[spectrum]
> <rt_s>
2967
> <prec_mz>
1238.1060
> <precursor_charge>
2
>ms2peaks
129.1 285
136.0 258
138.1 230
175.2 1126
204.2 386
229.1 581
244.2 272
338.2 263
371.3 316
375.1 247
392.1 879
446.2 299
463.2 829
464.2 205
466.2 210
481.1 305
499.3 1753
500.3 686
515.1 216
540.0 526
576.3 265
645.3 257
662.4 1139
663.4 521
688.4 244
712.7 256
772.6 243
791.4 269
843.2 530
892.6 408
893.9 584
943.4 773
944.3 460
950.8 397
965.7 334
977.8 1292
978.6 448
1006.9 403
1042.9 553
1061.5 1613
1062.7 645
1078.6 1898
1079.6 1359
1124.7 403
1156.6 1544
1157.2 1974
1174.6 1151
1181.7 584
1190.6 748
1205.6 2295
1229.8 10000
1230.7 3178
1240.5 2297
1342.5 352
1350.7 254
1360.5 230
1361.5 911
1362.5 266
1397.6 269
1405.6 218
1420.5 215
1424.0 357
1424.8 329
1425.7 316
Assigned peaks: [(136.0, "imm. Y"), (175.2, "y_1"), (229.1, "b_2"), (338.2, "y_2"), (375.1, "b_3-NH3"), (392.1, "b_3"), (446.2, "b_4-NH3"), (463.2, "b_4"), (464.2, "b_4 13C"), (466.2, "y_3"), (576.3, "b_5"), (645.3, "y_5-NH3"), (662.4, "y_5"), (663.4, "y_5 13C"), (791.4, "b_7"), (1061.5, "y_8-NH3"), (1062.7, "y_8-NH3 13C"), (1078.6, "y_8"), (1079.6, "y_8 13C"), (1190.6, "y_9-NH3"), (1397.6, "b_13")]
Proposed sequence: NNYALNTAATYAEPYRPVQYR, 0.99
PTMs: none
Intensity explained: 26%
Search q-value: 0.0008
From protein: Plakophilin-4 (Pkp4, Q68FH0)
Taxon: Mus musculus
Measured neutral mass: 2474.197 Da
Residues whose order the peaks leave open: N6-T7, A8-E13, P14-R16, P17-V18

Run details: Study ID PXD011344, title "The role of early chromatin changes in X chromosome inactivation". The sample comes from Mus musculus. Recorded for this sample: strain: TX1072 female embryonic stem cell line or derived clone; material: embryonic stem cell nuclear extract; extract: anti-FLAG immunoprecipitation, on-bead digest. Protease used: trypsin. Spectra from Orbitrap Fusion, fragmentation method HCD. Fragments were measured at unit resolution, so match them within 0.5 m/z.